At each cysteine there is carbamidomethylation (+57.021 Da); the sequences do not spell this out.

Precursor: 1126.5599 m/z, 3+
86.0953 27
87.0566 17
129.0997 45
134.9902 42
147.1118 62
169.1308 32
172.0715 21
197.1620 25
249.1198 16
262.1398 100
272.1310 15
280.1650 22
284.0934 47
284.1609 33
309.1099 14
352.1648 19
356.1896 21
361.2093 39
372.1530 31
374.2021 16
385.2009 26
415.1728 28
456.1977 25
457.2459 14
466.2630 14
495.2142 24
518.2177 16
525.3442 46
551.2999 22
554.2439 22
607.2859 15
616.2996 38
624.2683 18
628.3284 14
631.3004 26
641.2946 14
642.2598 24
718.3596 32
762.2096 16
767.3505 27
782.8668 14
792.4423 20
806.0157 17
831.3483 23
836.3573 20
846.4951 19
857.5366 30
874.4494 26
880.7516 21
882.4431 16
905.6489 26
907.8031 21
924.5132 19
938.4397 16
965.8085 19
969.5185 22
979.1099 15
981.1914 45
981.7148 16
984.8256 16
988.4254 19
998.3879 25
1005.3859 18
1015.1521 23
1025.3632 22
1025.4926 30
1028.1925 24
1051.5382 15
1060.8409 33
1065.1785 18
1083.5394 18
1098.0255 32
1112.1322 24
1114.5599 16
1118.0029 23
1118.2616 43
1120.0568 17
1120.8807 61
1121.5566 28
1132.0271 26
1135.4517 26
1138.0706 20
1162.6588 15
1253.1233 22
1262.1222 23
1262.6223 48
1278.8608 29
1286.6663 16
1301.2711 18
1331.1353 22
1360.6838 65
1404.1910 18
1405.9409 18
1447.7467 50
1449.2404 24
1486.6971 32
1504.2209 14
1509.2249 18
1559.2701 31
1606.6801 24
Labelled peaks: 147.1118 = y1 +K, 262.1398 = y2 +D, 361.2093 = y3 +V, 718.3596 = y6 +DEI, 874.4494 = y7 +R, 616.2996 = y10^2+ +DLE, 1098.0255 = y18^2+, 1262.1222 = y21^2+ +TVK, 1065.1785 = y28^3+, 356.1896 = b4, 1509.2249 = b27^2+, 129.0997 = y1-18, 1253.1233 = y21-18^2+, 554.2439 = b6-18, 641.2946 = b7-18, 642.2598 = b7-17, 938.4397 = b10-18, 1120.8807 = p-17^3+, 86.0953 = Imm-L/I, 1262.6223 = y21^2+ isotope
Proposed peptide: IANGESSPVTVKPYELEQFGDLERDEIVDK
Assignment confidence: high, 90%
Modified residues: none; Molecular formula: C148H233N37O53; Calculated mass: 3376.6674 Da; Precursor mass error: -2.8 ppm; Bonds covered: 10 of 29; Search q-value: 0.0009; From protein: NADH dehydrogenase (nuoB, I3R385); Residues: 184-213; Taxon: Haloferax mediterranei; Residues the ladder does not order: I1-A2, N3-G4, E5-V9, T10-K12, P13-G20, D21-E23, D25-I27

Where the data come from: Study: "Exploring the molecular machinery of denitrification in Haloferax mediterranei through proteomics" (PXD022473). The analysed material came from Haloferax mediterranei ATCC 33500. The digesting enzyme was trypsin. How were the ions fragmented? By CID.